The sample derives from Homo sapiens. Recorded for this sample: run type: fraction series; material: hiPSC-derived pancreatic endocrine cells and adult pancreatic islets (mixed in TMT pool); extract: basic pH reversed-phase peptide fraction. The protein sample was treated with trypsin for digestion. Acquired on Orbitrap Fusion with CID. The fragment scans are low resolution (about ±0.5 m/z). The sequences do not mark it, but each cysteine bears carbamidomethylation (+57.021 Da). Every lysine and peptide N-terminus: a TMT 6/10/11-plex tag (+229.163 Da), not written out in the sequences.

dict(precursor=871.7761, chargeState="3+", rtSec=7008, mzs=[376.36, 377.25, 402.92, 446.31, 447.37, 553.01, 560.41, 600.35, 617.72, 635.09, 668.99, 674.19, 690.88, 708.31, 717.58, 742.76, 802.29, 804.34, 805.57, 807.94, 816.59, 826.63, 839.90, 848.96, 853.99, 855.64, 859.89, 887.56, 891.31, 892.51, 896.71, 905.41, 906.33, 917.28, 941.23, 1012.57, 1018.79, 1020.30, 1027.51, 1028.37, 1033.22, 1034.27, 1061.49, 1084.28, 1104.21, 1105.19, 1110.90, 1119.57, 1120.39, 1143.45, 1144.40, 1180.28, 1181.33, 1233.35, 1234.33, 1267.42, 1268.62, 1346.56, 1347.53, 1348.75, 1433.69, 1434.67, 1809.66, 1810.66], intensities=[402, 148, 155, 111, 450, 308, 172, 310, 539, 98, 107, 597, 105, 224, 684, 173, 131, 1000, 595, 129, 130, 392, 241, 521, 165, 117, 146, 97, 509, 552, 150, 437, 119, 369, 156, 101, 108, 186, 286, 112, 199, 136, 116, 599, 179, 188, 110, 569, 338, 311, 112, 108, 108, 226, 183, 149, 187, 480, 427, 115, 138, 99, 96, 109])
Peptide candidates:
  ATGEESTQAEISCESPFLAK (prob. 99%)
Modified residues: only the fixed ones | Molecular formula: C106[13C]8H183N25[15N]2O40S | Theoretical neutral mass: 2612.3045 Da | Share of listed intensity explained: 54% | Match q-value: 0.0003 | Taxon: Homo sapiens | Residues whose order the peaks leave open: A1-Q8, A9-E10, P16-F17
Fragment ions:
m/z 804.34: y5 or b6
m/z 717.58: b12++
m/z 1084.28: b18++
m/z 674.19: b11++
m/z 1119.57: b19++
m/z 617.72: b10++
m/z 891.31: y6
m/z 1346.56: b11
m/z 447.37: y2
m/z 1347.53: b11 isotope
m/z 376.36: y1
m/z 1027.51: b17++
m/z 1233.35: b10
m/z 708.31: b12-H2O++
m/z 1033.22: b8
m/z 1020.30: y7
m/z 1234.33: b10 isotope
m/z 560.41: y3
m/z 402.92: y5++ or b6++
m/z 1267.42: y9
m/z 377.25: y1 isotope
m/z 1433.69: b12
m/z 1034.27: b8 isotope
m/z 446.31: y6++
m/z 1810.66: b15 isotope
m/z 690.88: y10++
m/z 1434.67: b12 isotope
m/z 1809.66: b15